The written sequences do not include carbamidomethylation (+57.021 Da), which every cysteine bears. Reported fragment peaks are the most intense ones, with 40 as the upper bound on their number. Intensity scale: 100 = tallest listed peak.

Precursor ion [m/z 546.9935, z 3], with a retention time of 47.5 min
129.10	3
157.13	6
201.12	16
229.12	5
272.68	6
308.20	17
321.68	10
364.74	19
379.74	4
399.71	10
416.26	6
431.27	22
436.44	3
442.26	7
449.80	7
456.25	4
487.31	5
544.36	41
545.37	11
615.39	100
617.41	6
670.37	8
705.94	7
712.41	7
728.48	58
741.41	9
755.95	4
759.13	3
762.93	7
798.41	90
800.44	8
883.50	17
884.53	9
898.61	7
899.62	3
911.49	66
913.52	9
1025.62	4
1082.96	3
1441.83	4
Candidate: DLGRDLAGIIAIQRK
Estimated probability: 0.99
Molecular formula: C71H127N23O21 | Theoretical neutral mass: 1637.9577 Da | Cleavages seen: 6 of 14 | Organism: Homo sapiens
Fragment matches:
129.10	3 = y1-H2O
157.13	6 = ?
201.12	16 = a2
229.12	5 = b2
272.68	6 = y4++
308.20	17 = y5++
321.68	10 = ?
364.74	19 = y6++
379.74	4 = ?
399.71	10 = b8++
416.26	6 = ?
431.27	22 = y3
436.44	3 = ?
442.26	7 = ?
449.80	7 = ?
456.25	4 = b9++
487.31	5 = ?
544.36	41 = y4
545.37	11 = ?
615.39	100 = y5
617.41	6 = ?
670.37	8 = ?
705.94	7 = ?
712.41	7 = ?
728.48	58 = y6
741.41	9 = ?
755.95	4 = ?
759.13	3 = ?
762.93	7 = ?
798.41	90 = b8
800.44	8 = ?
883.50	17 = a9
884.53	9 = ?
898.61	7 = ?
899.62	3 = ?
911.49	66 = b9
913.52	9 = ?
1025.62	4 = ?
1082.96	3 = ?
1441.83	4 = ?

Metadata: The sample is from Homo sapiens. The protease here was trypsin. Peptide fragmentation: HCD.